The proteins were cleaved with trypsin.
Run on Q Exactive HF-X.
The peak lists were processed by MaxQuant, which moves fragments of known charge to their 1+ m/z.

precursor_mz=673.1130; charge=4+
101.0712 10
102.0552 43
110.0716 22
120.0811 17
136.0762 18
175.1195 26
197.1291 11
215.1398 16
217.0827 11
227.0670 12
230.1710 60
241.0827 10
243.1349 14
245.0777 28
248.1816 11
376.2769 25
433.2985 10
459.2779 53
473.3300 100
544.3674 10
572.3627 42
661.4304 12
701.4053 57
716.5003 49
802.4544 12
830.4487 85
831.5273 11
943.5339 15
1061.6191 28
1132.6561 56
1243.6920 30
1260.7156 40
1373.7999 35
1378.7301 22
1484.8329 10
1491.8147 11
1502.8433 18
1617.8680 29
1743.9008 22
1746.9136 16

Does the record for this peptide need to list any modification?
Yes, it carries a TMT 6/10/11-plex tag on the N-terminus and a TMT 6/10/11-plex tag on K17.

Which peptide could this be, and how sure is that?
[TMT6plex]-TQLEELEDELQATEDAK[TMT6plex]LR
Conf.: 99%

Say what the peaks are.
175.1195 [y1], 716.5003 [y4], 831.5273 [y5], 1061.6191 [y7], 1132.6561 [y8], 1260.7156 [y9], 1373.7999 [y10], 1502.8433 [y11], 1617.8680 [y12], 1746.9136 [y13], 459.2779 [b2], 572.3627 [b3], 701.4053 [b4], 830.4487 [b5], 943.5339 [b6], 1243.6920 [y9-NH3], 1484.8329 [y11-H2O], 544.3674 [a3], 802.4544 [a5], 215.1398 [int. LE-CO], 217.0827 [int. ED-CO], 227.0670 [int. ED-H2O], 243.1349 [int. LE], 245.0777 [int. ED], 101.0712 [immonium Q], 102.0552 [immonium E], 230.1710 [intact tag]

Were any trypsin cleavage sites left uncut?
1 altogether: after K17.

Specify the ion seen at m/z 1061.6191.
You are looking at y7 at m/z 1061.6191, which corresponds to the last 7 residues (TEDAKLR), charge 1+.

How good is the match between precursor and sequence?
The error is +0.2 ppm relative to the theoretical m/z of 673.1129.